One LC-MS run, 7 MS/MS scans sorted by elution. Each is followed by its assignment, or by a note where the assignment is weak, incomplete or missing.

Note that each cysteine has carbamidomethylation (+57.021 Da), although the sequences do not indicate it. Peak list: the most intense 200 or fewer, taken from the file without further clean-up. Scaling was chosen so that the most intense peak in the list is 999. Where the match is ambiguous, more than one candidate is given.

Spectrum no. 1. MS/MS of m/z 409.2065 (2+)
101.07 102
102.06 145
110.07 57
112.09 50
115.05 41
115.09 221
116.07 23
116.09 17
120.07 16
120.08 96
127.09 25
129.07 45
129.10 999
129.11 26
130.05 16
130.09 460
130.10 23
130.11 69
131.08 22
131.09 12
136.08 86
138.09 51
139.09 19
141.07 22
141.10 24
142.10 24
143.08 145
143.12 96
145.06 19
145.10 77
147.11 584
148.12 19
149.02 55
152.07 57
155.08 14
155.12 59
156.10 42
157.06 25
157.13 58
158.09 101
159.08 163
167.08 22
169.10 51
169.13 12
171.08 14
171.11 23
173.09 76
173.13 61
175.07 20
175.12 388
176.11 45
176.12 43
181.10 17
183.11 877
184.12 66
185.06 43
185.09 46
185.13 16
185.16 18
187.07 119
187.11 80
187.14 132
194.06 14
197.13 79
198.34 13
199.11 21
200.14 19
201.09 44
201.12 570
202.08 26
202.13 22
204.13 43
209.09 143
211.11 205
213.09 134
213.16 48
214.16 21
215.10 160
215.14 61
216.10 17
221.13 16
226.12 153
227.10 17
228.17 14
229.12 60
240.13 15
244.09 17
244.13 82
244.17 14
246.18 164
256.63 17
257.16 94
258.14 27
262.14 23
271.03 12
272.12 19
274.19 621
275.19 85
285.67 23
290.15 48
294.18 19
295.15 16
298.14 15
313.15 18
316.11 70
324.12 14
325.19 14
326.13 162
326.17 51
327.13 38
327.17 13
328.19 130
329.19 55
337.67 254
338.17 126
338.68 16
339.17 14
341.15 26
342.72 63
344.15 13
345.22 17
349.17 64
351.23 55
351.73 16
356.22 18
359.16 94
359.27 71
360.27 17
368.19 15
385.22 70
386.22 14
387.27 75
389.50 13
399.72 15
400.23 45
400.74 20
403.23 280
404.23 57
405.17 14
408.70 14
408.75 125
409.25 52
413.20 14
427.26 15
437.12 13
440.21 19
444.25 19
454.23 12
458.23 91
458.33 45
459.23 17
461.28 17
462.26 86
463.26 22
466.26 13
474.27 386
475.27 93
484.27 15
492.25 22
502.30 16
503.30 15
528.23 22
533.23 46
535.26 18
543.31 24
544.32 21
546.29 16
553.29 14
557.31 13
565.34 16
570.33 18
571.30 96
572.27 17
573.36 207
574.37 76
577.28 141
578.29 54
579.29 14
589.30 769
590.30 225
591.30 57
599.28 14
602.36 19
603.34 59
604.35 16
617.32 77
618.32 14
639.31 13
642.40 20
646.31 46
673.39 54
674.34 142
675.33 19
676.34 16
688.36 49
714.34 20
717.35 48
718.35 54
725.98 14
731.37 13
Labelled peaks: 175.12 -> y1 +R; 274.19 -> y2 +V; 403.23 -> y3 +E; 474.27 -> y4 +A; 589.30 -> y5 +D; 295.15 -> y5++; 688.36 -> y6 +V; 229.12 -> b2 +EV; 344.15 -> b3 +D; 158.09 -> y1-NH3; 257.16 -> y2-NH3; 385.22 -> y3-H2O; 572.27 -> y5-NH3; 211.11 -> b2-H2O; 326.13 -> b3-H2O; 102.06 -> a1; 201.12 -> a2; 316.11 -> internal-DAE; 112.09 -> immonium R-NH3; 129.11 -> immonium R; 176.12 -> y1 13C; 202.13 -> a2 13C; 275.19 -> y2 13C; 327.13 -> b3-H2O 13C; 404.23 -> y3 13C; 475.27 -> y4 13C; 590.30 -> y5 13C; 591.30 -> y5 13C2
Best match: EVDAEVR
Estimated probability: 0.95
Error: +0.9 ppm | Protein's organism: Chlorella vulgaris | Order not shown by the fragments: none

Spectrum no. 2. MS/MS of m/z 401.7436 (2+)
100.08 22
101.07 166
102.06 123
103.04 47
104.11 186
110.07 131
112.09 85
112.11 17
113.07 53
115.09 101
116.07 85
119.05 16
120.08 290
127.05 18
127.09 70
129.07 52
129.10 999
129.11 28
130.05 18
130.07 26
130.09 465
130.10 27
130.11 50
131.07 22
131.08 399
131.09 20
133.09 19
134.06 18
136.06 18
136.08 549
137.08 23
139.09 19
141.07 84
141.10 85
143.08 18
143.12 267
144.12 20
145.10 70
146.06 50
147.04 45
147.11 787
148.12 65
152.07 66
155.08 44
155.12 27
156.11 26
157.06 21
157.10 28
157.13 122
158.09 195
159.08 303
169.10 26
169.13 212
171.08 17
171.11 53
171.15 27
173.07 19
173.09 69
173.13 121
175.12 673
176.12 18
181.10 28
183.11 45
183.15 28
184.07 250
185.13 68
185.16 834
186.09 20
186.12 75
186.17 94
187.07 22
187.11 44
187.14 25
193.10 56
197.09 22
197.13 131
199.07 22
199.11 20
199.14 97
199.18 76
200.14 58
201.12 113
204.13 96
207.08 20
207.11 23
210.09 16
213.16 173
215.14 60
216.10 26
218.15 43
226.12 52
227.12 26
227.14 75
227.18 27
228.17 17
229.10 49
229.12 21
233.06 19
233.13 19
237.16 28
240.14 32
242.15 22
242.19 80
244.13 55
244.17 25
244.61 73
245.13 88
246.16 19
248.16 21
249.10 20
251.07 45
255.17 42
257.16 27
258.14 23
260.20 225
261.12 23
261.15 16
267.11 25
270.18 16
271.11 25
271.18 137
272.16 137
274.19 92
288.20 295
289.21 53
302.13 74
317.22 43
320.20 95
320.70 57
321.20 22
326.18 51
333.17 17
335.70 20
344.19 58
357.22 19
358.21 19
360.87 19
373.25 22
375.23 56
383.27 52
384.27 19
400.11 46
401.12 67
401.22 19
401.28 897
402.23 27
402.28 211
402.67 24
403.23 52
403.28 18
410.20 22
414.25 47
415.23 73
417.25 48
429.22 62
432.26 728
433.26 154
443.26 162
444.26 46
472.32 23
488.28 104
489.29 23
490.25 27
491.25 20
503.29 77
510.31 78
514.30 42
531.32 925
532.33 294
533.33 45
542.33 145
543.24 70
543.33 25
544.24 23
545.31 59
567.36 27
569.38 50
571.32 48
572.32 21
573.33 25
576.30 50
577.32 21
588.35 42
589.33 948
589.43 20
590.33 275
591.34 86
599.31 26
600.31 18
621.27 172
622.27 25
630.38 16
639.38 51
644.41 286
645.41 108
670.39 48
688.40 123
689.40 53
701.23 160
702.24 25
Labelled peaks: 175.12 -> y1 +R; 288.20 -> y2 +L; 375.23 -> y3 +S; 432.26 -> y4 +G; 531.32 -> y5 +V; 644.41 -> y6 +I; 159.08 -> b2 +SA; 272.16 -> b3 +I; 158.09 -> y1-NH3; 271.18 -> y2-NH3; 358.21 -> y3-NH3; 414.25 -> y4-H2O; 415.23 -> y4-NH3; 514.30 -> y5-NH3; 257.16 -> y5-H2O++; 141.07 -> b2-H2O; 131.08 -> a2; 244.17 -> a3; 226.12 -> internal-VGS-H2O; 240.14 -> internal-GSL-H2O; 244.13 -> internal-VGS; 258.14 -> internal-GSL; 270.18 -> internal-IVG; 357.22 -> internal-IVGS; 112.09 -> immonium R-NH3; 129.11 -> immonium R; 176.12 -> y1 13C; 289.21 -> y2 13C; 433.26 -> y4 13C; 532.33 -> y5 13C; 533.33 -> y5 13C2; 645.41 -> y6 13C
Best match: SAIVGSLR
Estimated probability: 0.95
Error: +2.2 ppm | Protein's organism: Chlorella vulgaris | Order not shown by the fragments: S1-A2

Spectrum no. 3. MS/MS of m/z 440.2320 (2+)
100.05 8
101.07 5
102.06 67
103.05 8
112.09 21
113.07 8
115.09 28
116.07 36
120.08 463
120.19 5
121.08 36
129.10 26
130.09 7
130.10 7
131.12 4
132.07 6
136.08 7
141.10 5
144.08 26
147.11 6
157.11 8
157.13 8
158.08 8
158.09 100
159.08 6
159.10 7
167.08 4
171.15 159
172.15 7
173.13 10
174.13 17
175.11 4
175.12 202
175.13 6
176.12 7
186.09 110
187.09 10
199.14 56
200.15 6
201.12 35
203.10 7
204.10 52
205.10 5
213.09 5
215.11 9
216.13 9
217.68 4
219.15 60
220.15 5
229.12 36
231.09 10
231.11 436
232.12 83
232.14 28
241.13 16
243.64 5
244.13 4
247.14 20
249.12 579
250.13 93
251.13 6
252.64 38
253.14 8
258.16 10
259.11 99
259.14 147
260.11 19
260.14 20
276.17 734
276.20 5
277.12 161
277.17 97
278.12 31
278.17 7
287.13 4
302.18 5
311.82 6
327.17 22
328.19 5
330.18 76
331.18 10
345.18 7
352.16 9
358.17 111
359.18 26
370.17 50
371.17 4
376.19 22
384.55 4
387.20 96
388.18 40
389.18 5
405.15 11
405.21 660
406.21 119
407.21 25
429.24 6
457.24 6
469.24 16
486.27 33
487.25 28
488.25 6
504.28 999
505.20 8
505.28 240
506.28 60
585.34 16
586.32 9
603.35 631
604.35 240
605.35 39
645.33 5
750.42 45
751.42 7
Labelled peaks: 175.12 -> y1 +R; 276.17 -> y2 +T; 405.21 -> y3 +E; 504.28 -> y4 +V; 252.64 -> y4++; 603.35 -> y5 +V; 302.18 -> y5++; 750.42 -> y6 +F; 277.12 -> b2 +EF; 376.19 -> b3 +V; 157.11 -> y1-H2O; 158.09 -> y1-NH3; 258.16 -> y2-H2O; 259.14 -> y2-NH3; 387.20 -> y3-H2O; 388.18 -> y3-NH3; 486.27 -> y4-H2O; 487.25 -> y4-NH3; 243.64 -> y4-H2O++; 585.34 -> y5-H2O; 586.32 -> y5-NH3; 259.11 -> b2-H2O; 358.17 -> b3-H2O; 102.06 -> a1; 249.12 -> a2; 171.15 -> internal-VV-CO; 199.14 -> internal-VV; 201.12 -> internal-VE-CO; 219.15 -> internal-FV-CO; 229.12 -> internal-VE; 247.14 -> internal-FV; 328.19 -> internal-VVE; 112.09 -> immonium R-NH3; 120.08 -> immonium F; 121.08 -> immonium F 13C; 159.10 -> y1-NH3 13C; 172.15 -> internal-VV-CO 13C; 176.12 -> y1 13C; 200.15 -> internal-VV 13C; 220.15 -> internal-FV-CO 13C; 250.13 -> a2 13C; 251.13 -> a2 13C2; 253.14 -> y4++ 13C; 260.11 -> b2-H2O 13C; 260.14 -> y2-NH3 13C; 277.17 -> y2 13C; 278.12 -> b2 13C; 278.17 -> y2 13C2; 359.18 -> b3-H2O 13C; 389.18 -> y3-NH3 13C; 406.21 -> y3 13C; 407.21 -> y3 13C2; 488.25 -> y4-NH3 13C; 505.28 -> y4 13C; 506.28 -> y4 13C2; 604.35 -> y5 13C; 605.35 -> y5 13C2; 751.42 -> y6 13C
Best match: EFVVETR
Estimated probability: 0.98
Error: -0.4 ppm | Order not shown by the fragments: none

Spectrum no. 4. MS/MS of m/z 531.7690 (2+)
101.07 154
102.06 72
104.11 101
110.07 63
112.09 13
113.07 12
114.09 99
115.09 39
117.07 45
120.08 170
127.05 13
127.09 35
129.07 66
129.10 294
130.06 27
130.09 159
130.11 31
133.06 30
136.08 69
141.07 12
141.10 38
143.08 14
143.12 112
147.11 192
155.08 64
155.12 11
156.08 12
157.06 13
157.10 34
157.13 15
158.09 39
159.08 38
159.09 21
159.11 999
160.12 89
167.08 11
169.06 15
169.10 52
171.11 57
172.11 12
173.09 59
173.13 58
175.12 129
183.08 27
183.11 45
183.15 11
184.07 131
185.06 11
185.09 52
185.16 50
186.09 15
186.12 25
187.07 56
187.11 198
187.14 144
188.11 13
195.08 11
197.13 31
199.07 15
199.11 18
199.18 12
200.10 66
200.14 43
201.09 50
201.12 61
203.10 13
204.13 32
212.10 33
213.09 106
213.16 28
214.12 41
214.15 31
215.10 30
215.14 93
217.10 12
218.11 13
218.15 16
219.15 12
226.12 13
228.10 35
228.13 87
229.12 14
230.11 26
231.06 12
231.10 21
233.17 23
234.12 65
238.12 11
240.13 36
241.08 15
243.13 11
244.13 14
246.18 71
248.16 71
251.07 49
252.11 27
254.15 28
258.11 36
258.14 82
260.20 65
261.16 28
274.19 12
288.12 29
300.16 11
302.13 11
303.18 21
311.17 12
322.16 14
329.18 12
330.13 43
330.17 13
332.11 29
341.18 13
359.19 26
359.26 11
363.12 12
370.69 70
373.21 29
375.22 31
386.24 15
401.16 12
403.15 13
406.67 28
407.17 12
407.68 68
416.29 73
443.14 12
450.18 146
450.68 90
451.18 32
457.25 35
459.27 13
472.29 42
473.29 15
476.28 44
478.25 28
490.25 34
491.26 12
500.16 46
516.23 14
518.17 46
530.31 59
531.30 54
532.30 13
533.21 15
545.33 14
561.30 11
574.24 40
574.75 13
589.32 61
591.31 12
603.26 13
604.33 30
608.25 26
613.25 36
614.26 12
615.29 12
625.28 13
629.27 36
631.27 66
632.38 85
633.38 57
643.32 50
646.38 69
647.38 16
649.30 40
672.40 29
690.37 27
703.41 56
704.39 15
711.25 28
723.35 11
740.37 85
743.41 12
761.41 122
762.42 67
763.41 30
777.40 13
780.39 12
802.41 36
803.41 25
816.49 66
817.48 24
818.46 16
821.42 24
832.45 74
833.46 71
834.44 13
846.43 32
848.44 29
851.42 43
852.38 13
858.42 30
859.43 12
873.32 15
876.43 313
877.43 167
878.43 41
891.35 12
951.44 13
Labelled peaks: 147.11 -> y1 +K; 246.18 -> y2 +V; 359.26 -> y3 +L; 416.29 -> y4 +G; 545.33 -> y5 +E; 646.38 -> y6 +T; 761.41 -> y7 +D; 876.43 -> y8 +D; 187.11 -> b2 +SV; 302.13 -> b3 +D; 129.10 -> y1-H2O; 130.09 -> y1-NH3; 858.42 -> y8-H2O; 169.10 -> b2-H2O; 159.11 -> a2; 288.12 -> internal-TEG; 300.16 -> internal-EGL; 330.13 -> internal-VDD; 332.11 -> internal-DDT; 403.15 -> internal-DTEG; 102.06 -> immonium E; 130.11 -> y1-H2O 13C; 160.12 -> a2 13C; 188.11 -> b2 13C; 647.38 -> y6 13C; 762.42 -> y7 13C; 877.43 -> y8 13C; 878.43 -> y8 13C2
Best match: SVDDTEGLVK
Estimated probability: 0.95
Error: -0.6 ppm | Protein's organism: Chlorella vulgaris | Order not shown by the fragments: S1-V2

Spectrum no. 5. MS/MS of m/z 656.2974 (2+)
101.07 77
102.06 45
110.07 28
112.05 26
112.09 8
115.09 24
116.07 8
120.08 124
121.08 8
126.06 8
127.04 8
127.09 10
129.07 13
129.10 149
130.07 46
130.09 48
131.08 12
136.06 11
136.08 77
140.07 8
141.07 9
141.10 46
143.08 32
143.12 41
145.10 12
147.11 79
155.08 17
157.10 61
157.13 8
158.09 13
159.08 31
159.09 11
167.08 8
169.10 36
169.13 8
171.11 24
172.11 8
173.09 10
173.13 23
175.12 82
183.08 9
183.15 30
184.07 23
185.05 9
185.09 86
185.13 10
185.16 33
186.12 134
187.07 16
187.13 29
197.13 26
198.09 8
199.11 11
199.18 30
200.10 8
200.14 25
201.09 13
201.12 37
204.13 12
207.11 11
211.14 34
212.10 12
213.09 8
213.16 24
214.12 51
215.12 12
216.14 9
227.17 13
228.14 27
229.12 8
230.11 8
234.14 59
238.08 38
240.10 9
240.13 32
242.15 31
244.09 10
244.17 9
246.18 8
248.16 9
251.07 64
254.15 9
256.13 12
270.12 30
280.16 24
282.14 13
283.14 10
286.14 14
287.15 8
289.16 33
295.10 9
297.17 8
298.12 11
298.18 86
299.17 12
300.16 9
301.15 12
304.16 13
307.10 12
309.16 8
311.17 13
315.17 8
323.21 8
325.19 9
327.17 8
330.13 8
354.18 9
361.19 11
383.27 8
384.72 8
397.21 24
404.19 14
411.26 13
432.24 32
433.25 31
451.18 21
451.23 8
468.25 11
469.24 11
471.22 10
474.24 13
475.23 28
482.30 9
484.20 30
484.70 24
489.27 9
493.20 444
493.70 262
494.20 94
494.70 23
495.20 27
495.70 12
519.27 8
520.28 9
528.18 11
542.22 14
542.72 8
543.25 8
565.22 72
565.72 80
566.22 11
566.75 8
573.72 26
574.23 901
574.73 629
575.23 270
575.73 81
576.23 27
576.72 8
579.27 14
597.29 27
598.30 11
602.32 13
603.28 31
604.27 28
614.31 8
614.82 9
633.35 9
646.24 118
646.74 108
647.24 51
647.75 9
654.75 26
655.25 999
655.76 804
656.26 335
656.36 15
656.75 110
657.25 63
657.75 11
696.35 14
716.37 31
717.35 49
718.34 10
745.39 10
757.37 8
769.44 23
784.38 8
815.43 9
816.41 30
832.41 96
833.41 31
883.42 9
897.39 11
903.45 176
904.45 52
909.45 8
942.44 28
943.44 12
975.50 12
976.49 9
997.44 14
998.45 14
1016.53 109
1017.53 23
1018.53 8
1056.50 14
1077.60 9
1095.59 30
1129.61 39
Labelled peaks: 147.11 -> y1 +K; 234.14 -> y2 +S; 397.21 -> y3 +Y; 468.25 -> y4 +A; 597.29 -> y5 +E; 696.35 -> y6 +V; 997.44 -> y9 +DDA; 129.10 -> y1-H2O; 130.09 -> y1-NH3; 216.14 -> y2-H2O; 579.27 -> y5-H2O; 298.12 -> b2-NH3; 528.18 -> b4-NH3; 897.39 -> b8-H2O; 101.07 -> a1; 102.06 -> immonium E; 136.08 -> immonium Y; 159.09 -> immonium W; 598.30 -> y5 13C; 998.45 -> y9 13C
Best match: QWDDAVEAYSK
Estimated probability: 0.80
Competing matches: something unlisted (0.20)

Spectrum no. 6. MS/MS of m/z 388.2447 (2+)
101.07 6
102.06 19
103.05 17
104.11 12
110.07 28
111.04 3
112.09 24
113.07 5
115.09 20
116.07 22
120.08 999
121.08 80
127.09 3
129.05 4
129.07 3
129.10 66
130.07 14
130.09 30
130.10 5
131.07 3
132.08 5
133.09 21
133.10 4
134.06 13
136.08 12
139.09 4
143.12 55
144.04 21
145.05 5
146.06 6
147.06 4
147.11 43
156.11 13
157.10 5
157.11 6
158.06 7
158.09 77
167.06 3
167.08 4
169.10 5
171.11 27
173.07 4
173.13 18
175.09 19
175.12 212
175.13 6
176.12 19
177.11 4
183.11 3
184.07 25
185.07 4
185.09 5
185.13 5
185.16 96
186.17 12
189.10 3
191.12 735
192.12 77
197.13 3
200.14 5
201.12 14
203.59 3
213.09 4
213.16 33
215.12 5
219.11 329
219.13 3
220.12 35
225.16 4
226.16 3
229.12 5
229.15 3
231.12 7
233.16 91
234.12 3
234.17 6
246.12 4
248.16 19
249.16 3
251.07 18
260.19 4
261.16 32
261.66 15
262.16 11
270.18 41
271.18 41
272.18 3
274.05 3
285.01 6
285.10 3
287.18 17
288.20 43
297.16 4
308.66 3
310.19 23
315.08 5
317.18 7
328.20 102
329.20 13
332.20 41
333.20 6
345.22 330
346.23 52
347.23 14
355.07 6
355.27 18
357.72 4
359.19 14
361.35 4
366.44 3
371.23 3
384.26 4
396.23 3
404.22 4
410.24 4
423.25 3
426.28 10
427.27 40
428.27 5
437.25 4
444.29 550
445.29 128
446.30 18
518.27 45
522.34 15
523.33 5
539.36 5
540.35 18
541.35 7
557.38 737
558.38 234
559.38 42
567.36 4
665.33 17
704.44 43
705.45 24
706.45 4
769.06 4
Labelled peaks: 175.12 -> y1 +R; 288.20 -> y2 +L; 345.22 -> y3 +G; 444.29 -> y4 +V; 557.38 -> y5 +L; 704.44 -> y6 +F; 219.11 -> b2 +AF; 332.20 -> b3 +L; 157.11 -> y1-H2O; 158.09 -> y1-NH3; 271.18 -> y2-NH3; 328.20 -> y3-NH3; 426.28 -> y4-H2O; 427.27 -> y4-NH3; 540.35 -> y5-NH3; 191.12 -> a2; 129.10 -> internal-VG-CO; 143.12 -> internal-GL-CO; 157.10 -> internal-VG; 171.11 -> internal-GL; 185.16 -> internal-LV-CO; 213.16 -> internal-LV; 233.16 -> internal-FL-CO; 261.16 -> internal-FL; 270.18 -> internal-LVG; 112.09 -> immonium R-NH3; 120.08 -> immonium F; 121.08 -> immonium F 13C; 176.12 -> y1 13C; 186.17 -> internal-LV-CO 13C; 192.12 -> a2 13C; 220.12 -> b2 13C; 234.17 -> internal-FL-CO 13C; 262.16 -> internal-FL 13C; 272.18 -> y2-NH3 13C; 329.20 -> y3-NH3 13C; 333.20 -> b3 13C; 346.23 -> y3 13C; 347.23 -> y3 13C2; 428.27 -> y4-NH3 13C; 445.29 -> y4 13C; 446.30 -> y4 13C2; 541.35 -> y5-NH3 13C; 558.38 -> y5 13C; 559.38 -> y5 13C2; 705.45 -> y6 13C; 706.45 -> y6 13C2
Best match: AFLVGLR
Estimated probability: 0.95
Error: -0.5 ppm | Protein's organism: Chlorella vulgaris | Order not shown by the fragments: none

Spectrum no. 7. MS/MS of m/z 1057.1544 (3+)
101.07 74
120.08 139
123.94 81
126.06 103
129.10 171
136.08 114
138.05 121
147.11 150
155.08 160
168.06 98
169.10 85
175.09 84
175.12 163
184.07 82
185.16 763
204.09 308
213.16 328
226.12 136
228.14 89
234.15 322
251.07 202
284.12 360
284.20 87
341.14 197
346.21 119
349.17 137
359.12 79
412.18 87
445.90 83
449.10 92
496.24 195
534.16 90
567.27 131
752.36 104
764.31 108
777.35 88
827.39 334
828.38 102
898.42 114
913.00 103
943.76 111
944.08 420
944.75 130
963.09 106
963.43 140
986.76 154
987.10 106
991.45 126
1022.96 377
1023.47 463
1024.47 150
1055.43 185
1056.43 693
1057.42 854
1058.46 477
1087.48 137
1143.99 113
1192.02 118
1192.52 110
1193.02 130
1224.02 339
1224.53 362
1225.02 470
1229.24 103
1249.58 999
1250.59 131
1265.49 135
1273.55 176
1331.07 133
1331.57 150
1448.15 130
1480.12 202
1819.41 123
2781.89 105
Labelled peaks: 147.11 -> y1 +K; 234.15 -> y2 +S; 349.17 -> y3 +D; 175.09 -> y3++; 496.24 -> y4 +F; 567.27 -> y5 +A; 827.39 -> y7 +PY; 898.42 -> y8 +A; 1022.96 -> y18++; 1143.99 -> y20++ +NQ; 1224.02 -> y21++ +C; 1273.55 -> y22++ +V; 1331.07 -> y23++ +D; 213.16 -> b2 +LV; 284.20 -> b3 +A; 129.10 -> y1-H2O; 185.16 -> a2; 226.12 -> internal-AGP; 284.12 -> internal-PAD; 341.14 -> internal-GPAD; 101.07 -> immonium Q; 120.08 -> immonium F; 136.08 -> immonium Y; 1224.53 -> y21++ 13C; 1331.57 -> y23++ 13C
Best match: LVAGPADVCNQGGQTM[Oxidation]LREEEAPYAFDSK
Estimated probability: 0.90
Error: -2.5 ppm | Order not shown by the fragments: L1-V2, G4-A6, N10-Q11, G12-E21, P23-Y24

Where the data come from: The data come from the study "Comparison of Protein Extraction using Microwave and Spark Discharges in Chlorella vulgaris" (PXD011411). The sample was taken from Chlorella vulgaris. The study compares protein extraction from the green alga Chlorella vulgaris by classical microwave treatment and by a self-developed spark discharge (plasma), and looks at protein modifications to judge which method is gentler. Proteins were recovered from the supernatant and the pellet, processed either directly after treatment or after 2 h incubation on ice. Proteolysis: trypsin. Acquisition: HCD on Q Exactive.